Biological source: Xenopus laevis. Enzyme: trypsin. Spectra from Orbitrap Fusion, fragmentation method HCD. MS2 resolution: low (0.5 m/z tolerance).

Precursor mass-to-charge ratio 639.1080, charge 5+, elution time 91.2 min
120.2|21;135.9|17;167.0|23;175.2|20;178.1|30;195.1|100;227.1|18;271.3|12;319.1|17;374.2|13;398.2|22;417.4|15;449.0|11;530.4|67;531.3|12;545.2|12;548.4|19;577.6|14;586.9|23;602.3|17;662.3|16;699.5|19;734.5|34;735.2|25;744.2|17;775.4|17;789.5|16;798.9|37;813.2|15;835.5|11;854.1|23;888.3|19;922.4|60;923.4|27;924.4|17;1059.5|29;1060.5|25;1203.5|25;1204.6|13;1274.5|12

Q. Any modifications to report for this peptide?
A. No, nothing to report.

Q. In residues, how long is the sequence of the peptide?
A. It contains 26 residues.

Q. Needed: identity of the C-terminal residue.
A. Arginine, R.

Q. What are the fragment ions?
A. 175.2 y1 +R; 417.4 y3 +IE; 548.4 y4 +M; 662.3 y5 +N; 775.4 y6 +I; 922.4 y7 +F; 1059.5 y8 +H; 530.4 y8^2; 586.9 y9^2 +L; 195.1 b2 +GH; 699.5 b12^2; 735.2 b13^2 +A; 798.9 b14^2 +Q; 120.2 imm. F; 923.4 y7 M+1; 1060.5 y8 M+1

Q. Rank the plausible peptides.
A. GHPEFSTNRQQDAQEFFLHFINMIER
Chance of being right: 99%

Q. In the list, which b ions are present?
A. b2, b12, b13 and b14.

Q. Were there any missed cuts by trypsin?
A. 1 skipped, after R9.

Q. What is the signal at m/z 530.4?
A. That's y8^2 at m/z 530.4, in other words the last 8 residues (HFINMIER), charge 2+.

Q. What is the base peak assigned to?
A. m/z 195.1 represents b2, namely the first 2 residues (GH), charge 1+.